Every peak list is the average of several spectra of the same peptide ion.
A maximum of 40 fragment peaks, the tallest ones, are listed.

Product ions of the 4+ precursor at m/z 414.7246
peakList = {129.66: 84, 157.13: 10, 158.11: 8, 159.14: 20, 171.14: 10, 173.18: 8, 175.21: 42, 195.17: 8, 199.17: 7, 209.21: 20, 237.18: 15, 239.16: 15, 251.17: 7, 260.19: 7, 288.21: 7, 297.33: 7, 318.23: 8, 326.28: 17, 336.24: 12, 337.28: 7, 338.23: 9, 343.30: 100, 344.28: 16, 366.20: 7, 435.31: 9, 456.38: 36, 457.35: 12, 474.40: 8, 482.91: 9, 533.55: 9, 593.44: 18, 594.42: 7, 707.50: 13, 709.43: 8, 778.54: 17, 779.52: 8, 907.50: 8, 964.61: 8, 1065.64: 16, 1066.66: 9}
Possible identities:
- GVPTHVTWANHLPAR - 99%
Modifications: none | Share of listed intensity explained: 57% | Bonds covered: 9 of 14
What each peak is:
157.13	b2
159.14	imm W
175.21	y1
260.19	y7^3
297.33	y5^2
326.28	y3-NH3
343.30	y3
456.38	y4
457.35	y4 iso1
482.91	y8^2
533.55	y9^2
593.44	y5
594.42	y5 iso1
707.50	y6
778.54	y7
779.52	y7 iso1
964.61	y8
1065.64	y9
1066.66	y9 iso1

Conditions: The sample material stems from Zea mays. For these spectra the fragmentation method was HCD. The fragment scans are low resolution (about ±0.5 m/z).